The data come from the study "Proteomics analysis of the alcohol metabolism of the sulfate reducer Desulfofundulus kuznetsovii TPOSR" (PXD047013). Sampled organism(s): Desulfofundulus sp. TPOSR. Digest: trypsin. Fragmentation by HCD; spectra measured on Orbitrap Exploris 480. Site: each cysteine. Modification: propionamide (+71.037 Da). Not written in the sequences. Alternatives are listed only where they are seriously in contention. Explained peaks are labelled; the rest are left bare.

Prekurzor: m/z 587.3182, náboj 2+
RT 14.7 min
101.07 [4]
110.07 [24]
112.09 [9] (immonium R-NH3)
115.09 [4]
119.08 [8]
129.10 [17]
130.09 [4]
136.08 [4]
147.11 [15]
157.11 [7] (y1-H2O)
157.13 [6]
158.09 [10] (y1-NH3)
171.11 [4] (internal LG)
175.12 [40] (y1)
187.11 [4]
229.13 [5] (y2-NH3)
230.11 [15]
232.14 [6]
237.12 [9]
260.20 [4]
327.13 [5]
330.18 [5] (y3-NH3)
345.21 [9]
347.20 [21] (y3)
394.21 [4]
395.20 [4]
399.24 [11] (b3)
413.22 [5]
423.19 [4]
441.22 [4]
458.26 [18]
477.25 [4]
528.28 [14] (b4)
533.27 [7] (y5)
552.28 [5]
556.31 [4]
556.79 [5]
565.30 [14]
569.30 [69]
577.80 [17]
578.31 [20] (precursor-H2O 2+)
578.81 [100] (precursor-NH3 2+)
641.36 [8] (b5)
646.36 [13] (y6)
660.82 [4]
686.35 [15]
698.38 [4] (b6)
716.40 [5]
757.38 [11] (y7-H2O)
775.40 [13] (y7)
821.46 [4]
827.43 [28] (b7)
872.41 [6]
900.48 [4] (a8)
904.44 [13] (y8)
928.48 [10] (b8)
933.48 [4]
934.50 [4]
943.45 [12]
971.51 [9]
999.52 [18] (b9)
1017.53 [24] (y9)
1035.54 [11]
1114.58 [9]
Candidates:
#1 RLEELGETAR - almost certain, 99%
Modified residues: none
Elemental formula: C48H84N16O18
Calculated mass: 1172.6149 Da
Bonds covered: 9 of 9
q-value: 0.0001
From protein: Transcription-repair-coupling factor (mfd, A0A1M6CV86)
Position in protein: 265-274
Order taken from the database: none